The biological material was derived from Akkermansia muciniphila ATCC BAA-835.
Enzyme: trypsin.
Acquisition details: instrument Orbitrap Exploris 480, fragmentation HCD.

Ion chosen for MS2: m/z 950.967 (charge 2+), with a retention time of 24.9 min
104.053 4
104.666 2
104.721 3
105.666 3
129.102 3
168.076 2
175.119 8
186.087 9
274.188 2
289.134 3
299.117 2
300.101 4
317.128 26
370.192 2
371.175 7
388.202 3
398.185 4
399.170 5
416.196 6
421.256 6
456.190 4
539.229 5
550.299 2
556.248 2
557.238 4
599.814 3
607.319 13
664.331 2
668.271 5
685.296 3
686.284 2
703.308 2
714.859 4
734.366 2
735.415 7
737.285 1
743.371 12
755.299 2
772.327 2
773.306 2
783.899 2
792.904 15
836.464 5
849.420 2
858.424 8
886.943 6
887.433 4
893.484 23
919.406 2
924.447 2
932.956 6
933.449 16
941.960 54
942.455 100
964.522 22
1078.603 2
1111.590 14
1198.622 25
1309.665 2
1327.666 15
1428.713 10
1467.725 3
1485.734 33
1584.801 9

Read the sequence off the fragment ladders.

Neutral precursor mass: 1899.919 Da, from m/z 950.967 at charge 2+.

The y ladder begins at 19.018 (water plus a proton) and is read from the C-terminus:
y1 175.119: +156.101 = R
y2 274.188: +99.069 = V
y3 421.256: +147.068 = F
y4 550.299: +129.043 = E
y5 607.319: +57.020 = G
y6 735.415: +128.096 = K
y7 836.464: +101.049 = T
y8 893.484: +57.020 = G
y9 964.522: +71.038 = A
y10 1111.590: +147.068 = F
y11 1198.622: +87.032 = S
y12 1327.666: +129.044 = E
y13 1428.713: +101.047 = T
y14 1485.734: +57.021 = G
y15 1584.801: +99.067 = V
Subtracting the last y ion from MH+: 316.13 = residues left unassigned

b ions in order from the N-terminus, measured from a proton (1.007):
b2 186.087: +185.080 = possibly A + N, or G + Q (order not shown)
b3 317.128: +131.041 = M
b4 416.196: +99.068 = V
b 703.308: +287.112 = possibly T + W (order not shown)

These singly charged ions give only part of the sequence: [gap 185.080]MVGTESFAGTKGEFVR.

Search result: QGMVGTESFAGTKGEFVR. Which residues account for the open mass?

185.080 = QG (calculated 185.080)
Total: 1899.915 Da calculated, 1899.919 Da from the precursor.

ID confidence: confident
Explained peaks: 104.053 is immonium M, 168.076 is b2-H2O, 175.119 is y1, 186.087 is b2, 274.188 is y2, 289.134 is a3, 299.117 is b3-H2O, 300.101 is b3-NH3, 317.128 is b3, 388.202 is a4, 398.185 is b4-H2O, 399.170 is b4-NH3, 416.196 is b4, 421.256 is y3, 456.190 is b5-NH3, 550.299 is y4, 557.238 is b6-NH3, 599.814 is y11^2+, 607.319 is y5, 664.331 is y12^2+, 685.296 is b7-H2O, 686.284 is b7-NH3, 703.308 is b7, 714.859 is y13^2+, 734.366 is y14-H2O^2+, 735.415 is y6, 743.371 is y14^2+, 772.327 is b8-H2O, 783.899 is y15-H2O^2+, 792.904 is y15^2+, 836.464 is y7, 849.420 is y16-H2O^2+, 858.424 is y16^2+, 886.943 is y17^2+, 893.484 is y8, 919.406 is b9-H2O, 941.960 is parent-H2O^2+, 942.455 is parent-NH3^2+, 964.522 is y9, 1111.590 is y10, 1198.622 is y11, 1309.665 is y12-H2O, 1327.666 is y12, 1428.713 is y13, 1467.725 is y14-H2O, 1485.734 is y14, 1584.801 is y15